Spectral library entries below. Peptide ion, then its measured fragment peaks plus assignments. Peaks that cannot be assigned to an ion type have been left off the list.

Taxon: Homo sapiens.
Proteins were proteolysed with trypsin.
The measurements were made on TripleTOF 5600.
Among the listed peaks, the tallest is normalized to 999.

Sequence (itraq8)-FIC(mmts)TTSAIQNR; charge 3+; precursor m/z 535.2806
mz 158.090 height 159 ann y1-NH3
mz 175.120 height 344 ann y1
mz 272.136 height 87 ann y2-NH3
mz 289.166 height 79 ann y2
mz 305.209 height 217 ann whole tag
mz 417.224 height 196 ann y3
mz 424.281 height 191 ann a1
mz 452.280 height 999 ann b1
mz 537.367 height 79 ann a2
mz 565.359 height 377 ann b2
mz 601.338 height 253 ann y5
mz 688.367 height 325 ann y6
mz 714.357 height 123 ann b3
mz 789.419 height 156 ann y7
mz 797.394 height 80 ann b4-H2O
Confidence: 0.99